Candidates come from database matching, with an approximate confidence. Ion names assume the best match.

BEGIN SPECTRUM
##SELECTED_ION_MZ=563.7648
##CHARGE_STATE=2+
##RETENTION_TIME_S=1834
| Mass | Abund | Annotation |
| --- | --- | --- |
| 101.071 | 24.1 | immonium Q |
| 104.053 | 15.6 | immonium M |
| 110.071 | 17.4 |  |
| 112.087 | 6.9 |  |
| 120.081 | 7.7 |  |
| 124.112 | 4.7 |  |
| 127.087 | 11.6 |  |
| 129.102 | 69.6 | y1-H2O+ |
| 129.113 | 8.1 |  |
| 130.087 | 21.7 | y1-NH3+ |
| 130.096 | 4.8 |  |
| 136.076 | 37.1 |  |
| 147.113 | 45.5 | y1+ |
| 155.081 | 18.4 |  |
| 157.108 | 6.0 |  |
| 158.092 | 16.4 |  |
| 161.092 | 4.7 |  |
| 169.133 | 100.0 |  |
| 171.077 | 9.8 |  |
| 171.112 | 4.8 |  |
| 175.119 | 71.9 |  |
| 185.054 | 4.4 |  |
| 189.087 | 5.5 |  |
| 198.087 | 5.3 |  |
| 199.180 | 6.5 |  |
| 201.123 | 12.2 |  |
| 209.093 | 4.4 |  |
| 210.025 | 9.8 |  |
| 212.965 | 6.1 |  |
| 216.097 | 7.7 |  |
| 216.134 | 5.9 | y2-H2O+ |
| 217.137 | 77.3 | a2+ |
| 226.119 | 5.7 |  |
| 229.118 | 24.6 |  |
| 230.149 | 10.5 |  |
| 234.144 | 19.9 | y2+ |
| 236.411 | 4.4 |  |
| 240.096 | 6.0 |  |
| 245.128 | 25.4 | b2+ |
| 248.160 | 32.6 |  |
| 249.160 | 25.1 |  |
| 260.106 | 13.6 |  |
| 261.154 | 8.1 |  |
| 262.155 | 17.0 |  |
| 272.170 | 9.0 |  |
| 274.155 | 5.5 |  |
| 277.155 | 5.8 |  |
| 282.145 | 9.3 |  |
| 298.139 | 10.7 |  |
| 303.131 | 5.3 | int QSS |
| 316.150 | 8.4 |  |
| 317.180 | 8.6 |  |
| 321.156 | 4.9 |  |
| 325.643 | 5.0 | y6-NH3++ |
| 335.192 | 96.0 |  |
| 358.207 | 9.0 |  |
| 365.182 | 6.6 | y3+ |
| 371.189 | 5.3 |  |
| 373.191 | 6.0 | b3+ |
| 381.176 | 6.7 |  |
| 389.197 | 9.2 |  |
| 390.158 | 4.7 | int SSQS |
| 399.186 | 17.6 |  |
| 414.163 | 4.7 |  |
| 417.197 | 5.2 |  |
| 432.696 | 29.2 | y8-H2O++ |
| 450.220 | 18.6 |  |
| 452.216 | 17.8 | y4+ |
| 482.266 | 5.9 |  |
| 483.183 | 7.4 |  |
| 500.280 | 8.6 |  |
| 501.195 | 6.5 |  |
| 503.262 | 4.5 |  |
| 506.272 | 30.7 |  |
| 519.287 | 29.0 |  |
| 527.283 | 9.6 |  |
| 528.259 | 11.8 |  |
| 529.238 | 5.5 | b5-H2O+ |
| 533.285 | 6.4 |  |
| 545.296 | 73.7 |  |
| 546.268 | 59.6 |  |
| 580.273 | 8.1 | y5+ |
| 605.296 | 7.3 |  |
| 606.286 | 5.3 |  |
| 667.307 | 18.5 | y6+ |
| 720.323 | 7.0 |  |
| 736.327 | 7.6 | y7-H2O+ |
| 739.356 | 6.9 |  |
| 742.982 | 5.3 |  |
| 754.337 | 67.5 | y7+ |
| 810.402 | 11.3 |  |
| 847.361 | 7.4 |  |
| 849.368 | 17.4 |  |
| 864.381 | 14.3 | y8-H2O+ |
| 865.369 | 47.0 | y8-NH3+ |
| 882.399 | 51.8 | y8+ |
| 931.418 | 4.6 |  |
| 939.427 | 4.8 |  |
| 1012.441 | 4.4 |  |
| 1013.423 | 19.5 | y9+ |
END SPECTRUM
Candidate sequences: {"LMQSSQSMSK": 0.99}
Mods: none | Molecular formula: C44H79N13O17S2 | Intensity explained: 36% | Protein's organism: Mus musculus

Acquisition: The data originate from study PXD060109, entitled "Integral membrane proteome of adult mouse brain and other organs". The sample comes from Mus musculus. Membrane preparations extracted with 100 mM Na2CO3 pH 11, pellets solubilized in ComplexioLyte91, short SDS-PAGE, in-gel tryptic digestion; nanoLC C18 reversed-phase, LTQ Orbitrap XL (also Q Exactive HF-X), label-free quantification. Recorded for this sample: genotype: wild type; material: forebrain; extract: integral membrane fraction (carbonate-extracted); time: adult. The digest was prepared with trypsin.